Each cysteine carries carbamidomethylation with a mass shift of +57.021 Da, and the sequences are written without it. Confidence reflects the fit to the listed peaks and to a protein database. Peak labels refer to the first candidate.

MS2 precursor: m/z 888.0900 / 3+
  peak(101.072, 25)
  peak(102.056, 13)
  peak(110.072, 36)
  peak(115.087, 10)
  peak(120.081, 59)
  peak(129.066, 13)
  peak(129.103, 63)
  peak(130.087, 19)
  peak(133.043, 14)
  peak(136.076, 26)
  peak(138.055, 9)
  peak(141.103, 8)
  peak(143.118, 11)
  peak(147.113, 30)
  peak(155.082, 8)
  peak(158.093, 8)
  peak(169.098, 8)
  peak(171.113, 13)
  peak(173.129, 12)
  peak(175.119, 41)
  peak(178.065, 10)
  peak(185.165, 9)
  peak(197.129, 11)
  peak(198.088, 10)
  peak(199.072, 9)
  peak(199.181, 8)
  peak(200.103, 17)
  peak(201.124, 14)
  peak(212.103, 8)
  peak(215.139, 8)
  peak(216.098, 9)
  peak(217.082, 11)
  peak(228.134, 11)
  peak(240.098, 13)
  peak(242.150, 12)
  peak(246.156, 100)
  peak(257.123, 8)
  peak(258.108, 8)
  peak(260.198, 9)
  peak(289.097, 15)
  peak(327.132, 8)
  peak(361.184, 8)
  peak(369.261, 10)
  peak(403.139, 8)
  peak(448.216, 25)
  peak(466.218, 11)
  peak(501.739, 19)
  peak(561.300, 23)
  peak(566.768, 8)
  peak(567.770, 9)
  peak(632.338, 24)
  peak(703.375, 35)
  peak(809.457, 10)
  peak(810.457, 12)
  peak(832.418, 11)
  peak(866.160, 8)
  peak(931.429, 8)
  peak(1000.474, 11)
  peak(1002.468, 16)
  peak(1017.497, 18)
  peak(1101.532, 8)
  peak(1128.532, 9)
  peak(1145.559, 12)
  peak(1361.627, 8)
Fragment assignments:
175.119 y1
246.156 y2
361.184 y3
448.216 y4
561.300 y5
632.338 y6
703.375 y7
832.418 y8
1017.497 y10
1145.559 y11
1361.627 y13
289.097 b2
403.139 b3
931.429 b8
466.218 b8++
1002.468 b9
501.739 b9++
1101.532 b10
158.093 y1-NH3
216.098 y4-NH3++
1000.474 y10-NH3
1128.532 y11-NH3
133.043 a1
143.118 internal AV-CO
171.113 internal AV
173.129 internal LS-CO
199.072 internal SE-H2O
200.103 internal AQ
201.124 internal LS
217.082 internal SE
240.098 internal EQ-H2O
242.150 internal AAV
257.123 internal QQ
258.108 internal EQ
101.072 immonium Q
102.056 immonium E
Candidates: {"CQNSKLEAAVAQSEQQGEAALSDAR isolated at M+1": "probable, 90%"}
Modifications: only the fixed ones; Formula: C106H177N35O43S

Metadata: The sample was prepared from Homo sapiens. Tissue sections from breast adenocarcinoma biopsies were processed to a cytoplasmic protein fraction, digested with trypsin and analysed by label-free LC-MS/MS on a Q Exactive. Conditions of this sample: material: breast tissue section, tumor-distant; clinical group: breast adenocarcinoma; method: label-free LC-MS/MS, Q Exactive. Digestion of the proteins employed trypsin. How were the ions fragmented? By HCD.